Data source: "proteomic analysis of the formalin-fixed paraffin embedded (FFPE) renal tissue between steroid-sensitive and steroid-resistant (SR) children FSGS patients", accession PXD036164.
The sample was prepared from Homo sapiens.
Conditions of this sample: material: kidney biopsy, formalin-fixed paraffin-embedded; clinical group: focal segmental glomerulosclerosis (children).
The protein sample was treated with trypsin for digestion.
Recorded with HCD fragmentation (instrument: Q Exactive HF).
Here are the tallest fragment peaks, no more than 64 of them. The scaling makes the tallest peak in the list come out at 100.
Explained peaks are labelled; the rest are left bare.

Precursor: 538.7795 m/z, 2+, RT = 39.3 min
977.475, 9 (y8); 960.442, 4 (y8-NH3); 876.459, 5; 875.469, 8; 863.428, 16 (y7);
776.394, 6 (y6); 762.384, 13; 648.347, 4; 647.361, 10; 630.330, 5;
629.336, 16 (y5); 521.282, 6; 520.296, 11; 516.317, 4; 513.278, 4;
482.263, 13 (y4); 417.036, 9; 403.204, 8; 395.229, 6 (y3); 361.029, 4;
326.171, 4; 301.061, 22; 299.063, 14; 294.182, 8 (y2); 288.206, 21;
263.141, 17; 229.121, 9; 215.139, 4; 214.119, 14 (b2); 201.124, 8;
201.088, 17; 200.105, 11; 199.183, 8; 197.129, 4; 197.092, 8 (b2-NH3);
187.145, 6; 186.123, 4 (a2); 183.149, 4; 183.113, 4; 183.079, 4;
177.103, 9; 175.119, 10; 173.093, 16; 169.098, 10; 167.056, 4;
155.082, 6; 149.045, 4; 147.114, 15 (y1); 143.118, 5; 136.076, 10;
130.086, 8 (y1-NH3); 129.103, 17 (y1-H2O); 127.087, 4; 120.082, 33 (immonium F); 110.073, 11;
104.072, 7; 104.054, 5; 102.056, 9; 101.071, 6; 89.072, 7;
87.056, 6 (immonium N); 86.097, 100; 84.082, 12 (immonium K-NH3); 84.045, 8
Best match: VNSFFSTFK
Certainty: 0.99
Next best: none close
Elemental formula: C52H73N11O14
Theoretical neutral mass: 1075.5338 Da
Intensity explained: 29%
Protein: Apolipoprotein A-IV (APOA4, P06727)
Taxon: Homo sapiens
Observed mass: 1075.544 Da
Order taken from the database: none
Apparently also in the isolation window: AEIDMLDIR, 2+, precursor 538.28. Ions: y1 175.12, b2 201.09, y2 288.21, y4 516.32, y5 647.36, y6 762.38, y7 875.47